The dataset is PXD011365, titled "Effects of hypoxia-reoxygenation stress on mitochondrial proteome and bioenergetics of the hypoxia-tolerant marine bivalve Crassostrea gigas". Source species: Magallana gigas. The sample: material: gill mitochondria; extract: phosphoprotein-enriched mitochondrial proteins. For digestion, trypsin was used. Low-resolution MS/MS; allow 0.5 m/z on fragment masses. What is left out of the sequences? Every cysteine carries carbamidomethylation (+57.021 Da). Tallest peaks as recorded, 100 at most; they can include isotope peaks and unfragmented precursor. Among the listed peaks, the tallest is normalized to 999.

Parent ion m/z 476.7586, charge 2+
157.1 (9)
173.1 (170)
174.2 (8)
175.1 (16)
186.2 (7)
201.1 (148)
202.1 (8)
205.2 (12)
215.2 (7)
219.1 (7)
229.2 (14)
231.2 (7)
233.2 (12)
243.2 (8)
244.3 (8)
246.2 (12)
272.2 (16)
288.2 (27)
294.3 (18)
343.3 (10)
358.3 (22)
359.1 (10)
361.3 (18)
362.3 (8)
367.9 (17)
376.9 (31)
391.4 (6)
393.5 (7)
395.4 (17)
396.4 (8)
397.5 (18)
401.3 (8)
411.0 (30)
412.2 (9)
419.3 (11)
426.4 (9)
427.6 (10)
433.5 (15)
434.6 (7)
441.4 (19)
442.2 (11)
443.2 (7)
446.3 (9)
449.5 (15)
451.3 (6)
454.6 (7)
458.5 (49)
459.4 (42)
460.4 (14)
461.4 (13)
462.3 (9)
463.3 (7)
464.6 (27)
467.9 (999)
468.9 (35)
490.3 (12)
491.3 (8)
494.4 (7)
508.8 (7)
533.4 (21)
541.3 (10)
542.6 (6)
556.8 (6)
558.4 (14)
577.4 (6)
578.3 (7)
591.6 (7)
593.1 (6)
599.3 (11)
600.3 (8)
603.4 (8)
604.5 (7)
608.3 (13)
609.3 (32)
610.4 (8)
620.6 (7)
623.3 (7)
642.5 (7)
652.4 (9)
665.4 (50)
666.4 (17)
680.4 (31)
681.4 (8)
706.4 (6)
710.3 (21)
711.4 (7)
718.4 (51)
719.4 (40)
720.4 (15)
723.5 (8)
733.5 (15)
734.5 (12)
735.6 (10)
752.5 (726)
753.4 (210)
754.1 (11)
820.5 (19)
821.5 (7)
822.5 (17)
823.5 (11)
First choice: SLSGNVTFK - confident, 99%
Molecular formula: C42H69N11O14 | Share of listed intensity explained: 66% | Cleavages seen: 2 of 8 | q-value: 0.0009 | Measured neutral mass: 951.503 Da | Stretches of unproven order: S1-L2, G4-K9
Assigned peaks: 173.1 a2, 201.1 b2, 288.2 b3, 376.9 y7^2+, 467.9 precursor-H2O^2+, 665.4 y6, 666.4 y6 isotope, 752.5 y7, 753.4 y7 isotope